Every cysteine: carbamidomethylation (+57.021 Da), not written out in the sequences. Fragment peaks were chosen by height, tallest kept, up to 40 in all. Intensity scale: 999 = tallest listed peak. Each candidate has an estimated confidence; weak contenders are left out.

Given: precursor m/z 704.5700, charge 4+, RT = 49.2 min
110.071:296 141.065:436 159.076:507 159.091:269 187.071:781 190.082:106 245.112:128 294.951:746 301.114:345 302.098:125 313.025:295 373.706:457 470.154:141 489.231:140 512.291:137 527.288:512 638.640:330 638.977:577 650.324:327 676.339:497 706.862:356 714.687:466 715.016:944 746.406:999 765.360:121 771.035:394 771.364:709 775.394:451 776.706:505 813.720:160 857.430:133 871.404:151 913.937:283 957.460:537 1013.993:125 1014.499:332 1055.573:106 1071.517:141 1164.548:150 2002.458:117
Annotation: 512.291 y4; 746.406 y6 +PH; 373.706 y6^2+; 527.288 y9^2+ +LGH; 650.324 y11^2+ +MD; 706.862 y12^2+ +L; 775.394 y13^2+ +H; 913.937 y15^2+ +NY; 957.460 y16^2+ +S; 638.640 y16^3+; 1013.993 y17^2+ +L; 676.339 y17^3+; 1071.517 y18^2+ +D; 714.687 y18^3+; 1164.548 y19^2+ +W; 776.706 y19^3+; 187.071 b2 +GE; 302.098 b3 +D; 470.154 b5-18; 159.076 a2; 110.071 imm(H); 159.091 imm(W); 638.977 y16^3+ 13C; 715.016 y18^3+ 13C
Possible sequences:
1) GEDGQ[Deamidated]WDLSNYHLMDLGHPHHSIR - 0.70
2) GEDGQWDLSNYHLMDLGHPHHSIR via the M+1 peak - 0.30
Species: Homo sapiens
Neutral mass: 2814.251 Da

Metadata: Organism of origin: Homo sapiens. The digesting enzyme was trypsin. The spectra were recorded with HCD fragmentation.